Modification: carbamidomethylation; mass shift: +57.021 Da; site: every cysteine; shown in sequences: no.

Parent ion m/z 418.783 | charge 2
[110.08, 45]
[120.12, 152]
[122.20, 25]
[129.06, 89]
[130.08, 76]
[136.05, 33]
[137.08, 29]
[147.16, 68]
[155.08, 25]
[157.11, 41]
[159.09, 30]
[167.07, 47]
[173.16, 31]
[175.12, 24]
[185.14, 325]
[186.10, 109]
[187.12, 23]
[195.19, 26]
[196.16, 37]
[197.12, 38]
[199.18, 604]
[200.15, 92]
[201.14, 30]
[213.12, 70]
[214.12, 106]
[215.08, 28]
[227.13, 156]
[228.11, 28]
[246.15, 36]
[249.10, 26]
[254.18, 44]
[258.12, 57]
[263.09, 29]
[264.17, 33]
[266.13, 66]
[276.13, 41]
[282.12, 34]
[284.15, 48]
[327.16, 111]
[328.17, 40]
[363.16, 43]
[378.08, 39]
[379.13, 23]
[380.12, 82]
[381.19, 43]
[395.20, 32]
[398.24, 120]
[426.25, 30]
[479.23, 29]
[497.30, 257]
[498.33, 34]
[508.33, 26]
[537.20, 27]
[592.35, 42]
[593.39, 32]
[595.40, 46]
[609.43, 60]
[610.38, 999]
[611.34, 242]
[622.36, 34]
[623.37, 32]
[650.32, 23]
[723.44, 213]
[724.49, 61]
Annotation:
m/z 610.38: y5
m/z 199.18: a2
m/z 185.14: y1
m/z 497.30: y4
m/z 611.34: y5 isotope
m/z 723.44: y6
m/z 227.13: b2
m/z 398.24: y3
m/z 380.12: y3-H2O
m/z 266.13: y2-H2O
m/z 724.49: y6 isotope
m/z 284.15: y2
m/z 167.07: y1-H2O
m/z 498.33: y4 isotope
ID: IILVNVR(+10)
How sure: very strong
Mods: a heavy SILAC label on R7; Chemical formula: C32[13C]6H71N7[15N]4O9; Calculated mass: 835.5519 Da; From protein: Tetratricopeptide repeat protein 27 (TTC27, Q6P3X3); Location: 166-172; Species: Homo sapiens

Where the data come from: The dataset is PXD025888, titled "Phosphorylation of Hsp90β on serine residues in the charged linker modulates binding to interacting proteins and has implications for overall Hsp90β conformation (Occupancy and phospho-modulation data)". The sample was obtained from Homo sapiens. Instrument = Orbitrap Fusion. Expect fragment mass errors of up to 0.5 m/z.